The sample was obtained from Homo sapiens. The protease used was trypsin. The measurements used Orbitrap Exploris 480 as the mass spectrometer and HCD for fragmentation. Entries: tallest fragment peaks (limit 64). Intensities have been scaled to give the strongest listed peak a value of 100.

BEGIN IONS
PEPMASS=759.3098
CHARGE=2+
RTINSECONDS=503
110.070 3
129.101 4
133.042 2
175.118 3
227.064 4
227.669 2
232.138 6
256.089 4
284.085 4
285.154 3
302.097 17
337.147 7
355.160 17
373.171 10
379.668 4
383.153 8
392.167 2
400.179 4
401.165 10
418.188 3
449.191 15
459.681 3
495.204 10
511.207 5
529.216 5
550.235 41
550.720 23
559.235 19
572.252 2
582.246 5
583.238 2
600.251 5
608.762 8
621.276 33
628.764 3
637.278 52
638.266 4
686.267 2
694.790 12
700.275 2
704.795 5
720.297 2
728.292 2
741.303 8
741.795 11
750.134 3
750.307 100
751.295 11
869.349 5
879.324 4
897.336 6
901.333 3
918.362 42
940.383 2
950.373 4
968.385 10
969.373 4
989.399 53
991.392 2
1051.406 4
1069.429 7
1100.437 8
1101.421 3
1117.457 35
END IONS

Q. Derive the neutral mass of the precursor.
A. Take the m/z, subtract 1.00728, multiply what remains by 2, and you get 1516.605 Da.

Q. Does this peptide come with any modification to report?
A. Yes. To report: carbamidomethylation on C7 and carbamidomethylation on C12.

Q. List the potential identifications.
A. EDGVQAC(cam)HATGC(cam)GR
Match confidence: very high, 99%

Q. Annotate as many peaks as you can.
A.
110.070,immonium H
133.042,immonium C(cam)
175.118,y1
227.064,b2-H2O
232.138,y2
284.085,b3-H2O
285.154,internal-GVQ
302.097,b3
373.171,a4
379.668,y7 2+
383.153,b4-H2O
392.167,y3
400.179,internal-DGVQ
401.165,b4
449.191,y4
459.681,y8 2+
495.204,y9 2+
511.207,b5-H2O
529.216,b5
550.235,y5
550.720,y10-NH3 2+
559.235,y10 2+
582.246,b6-H2O
583.238,b6-NH3
600.251,b6
608.762,y11 2+
621.276,y6
628.764,y12-NH3 2+
637.278,y12 2+
686.267,y13-NH3 2+
694.790,y13 2+
741.303,y7-NH3
750.307,precursor-H2O 2+
869.349,a8
879.324,b8-H2O
897.336,b8
901.333,y8-NH3
918.362,y8
940.383,a9
950.373,b9-H2O
968.385,b9
989.399,y9
1051.406,b10-H2O
1069.429,b10
1100.437,y10-NH3
1117.457,y10

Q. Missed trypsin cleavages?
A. None present.

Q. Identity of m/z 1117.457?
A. The ion at m/z 1117.457 is y10, corresponding to the last 10 residues (QACHATGCGR), charge 1+.